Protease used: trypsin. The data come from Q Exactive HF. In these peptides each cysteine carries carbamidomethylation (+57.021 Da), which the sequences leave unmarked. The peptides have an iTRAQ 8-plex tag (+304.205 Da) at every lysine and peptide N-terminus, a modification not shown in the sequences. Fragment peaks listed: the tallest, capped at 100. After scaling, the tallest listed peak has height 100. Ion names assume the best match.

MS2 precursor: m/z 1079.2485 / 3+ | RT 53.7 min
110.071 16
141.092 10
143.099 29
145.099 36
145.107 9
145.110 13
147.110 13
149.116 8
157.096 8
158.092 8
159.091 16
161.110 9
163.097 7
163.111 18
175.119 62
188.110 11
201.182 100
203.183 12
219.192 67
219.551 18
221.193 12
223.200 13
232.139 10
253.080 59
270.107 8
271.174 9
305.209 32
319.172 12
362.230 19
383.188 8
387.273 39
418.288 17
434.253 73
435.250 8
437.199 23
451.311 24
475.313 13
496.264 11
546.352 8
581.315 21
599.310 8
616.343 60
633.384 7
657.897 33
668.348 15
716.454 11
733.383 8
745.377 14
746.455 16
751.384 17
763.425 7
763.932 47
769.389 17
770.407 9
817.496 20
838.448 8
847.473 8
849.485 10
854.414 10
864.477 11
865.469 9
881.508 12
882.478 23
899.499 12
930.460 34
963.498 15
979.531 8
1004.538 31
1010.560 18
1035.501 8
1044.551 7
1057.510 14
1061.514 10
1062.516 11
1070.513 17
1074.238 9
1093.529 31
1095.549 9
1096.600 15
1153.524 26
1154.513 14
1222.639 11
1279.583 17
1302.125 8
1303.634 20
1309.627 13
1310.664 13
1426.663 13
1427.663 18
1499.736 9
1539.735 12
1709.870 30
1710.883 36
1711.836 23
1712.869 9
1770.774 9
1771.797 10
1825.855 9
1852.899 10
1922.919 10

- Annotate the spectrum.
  [(175.119, "y1"), (232.139, "y2"), (319.172, "y3"), (616.343, "y6"), (745.377, "y7"), (930.460, "y9"), (1093.529, "y10"), (1279.583, "y11"), (1426.663, "y12"), (1539.735, "y13"), (1709.870, "y15"), (434.253, "b1"), (581.315, "b2"), (668.348, "b3"), (769.389, "b4"), (882.478, "b5"), (657.897, "b6^2"), (763.932, "b8^2"), (1310.664, "b17^2"), (158.092, "y1-NH3"), (599.310, "y6-NH3"), (751.384, "b4-H2O"), (864.477, "b5-H2O"), (270.107, "int(PDG)"), (383.188, "int(PDGL)"), (159.091, "Imm-W"), (305.209, "tag ion"), (1427.663, "y12 iso1"), (1710.883, "y15 iso1")]

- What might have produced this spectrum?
  - EFSTIKPDGLLFWYGQEPTVSGR | 0.99

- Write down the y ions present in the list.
  y1, y2, y3, y6, y7, y9, y10, y11, y12, y13 and y15.

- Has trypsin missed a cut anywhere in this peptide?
  No.